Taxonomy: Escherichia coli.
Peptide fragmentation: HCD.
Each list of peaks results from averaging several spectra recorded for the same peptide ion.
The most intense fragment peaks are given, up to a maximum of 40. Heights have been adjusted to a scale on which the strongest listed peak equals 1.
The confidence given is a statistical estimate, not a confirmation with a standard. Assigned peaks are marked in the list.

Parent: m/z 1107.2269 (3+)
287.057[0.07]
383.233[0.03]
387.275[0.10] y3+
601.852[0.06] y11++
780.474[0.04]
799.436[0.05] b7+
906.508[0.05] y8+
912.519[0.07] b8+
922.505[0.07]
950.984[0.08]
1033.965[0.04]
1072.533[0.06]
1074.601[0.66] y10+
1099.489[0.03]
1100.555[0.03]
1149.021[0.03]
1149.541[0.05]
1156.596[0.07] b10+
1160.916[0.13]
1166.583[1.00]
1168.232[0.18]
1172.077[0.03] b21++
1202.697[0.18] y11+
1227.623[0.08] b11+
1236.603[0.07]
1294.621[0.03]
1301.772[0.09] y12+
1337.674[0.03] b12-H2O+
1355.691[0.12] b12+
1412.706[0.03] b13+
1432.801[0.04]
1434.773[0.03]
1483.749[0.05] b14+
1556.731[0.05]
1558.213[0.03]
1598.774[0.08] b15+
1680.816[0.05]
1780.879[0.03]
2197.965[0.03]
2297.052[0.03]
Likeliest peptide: EAIRESLLDEAQGADC[Carbamidomethyl]LM[Oxidation]VKPAGAYLDIVR
P(correct): 0.90
PTMs: carbamidomethylation on C16 and oxidation on M18; Molecular formula: C142H235N39O48S2; Theoretical neutral mass: 3318.6588 Da; Source protein: Delta-aminolevulinic acid dehydratase (hemB, P0ACB2)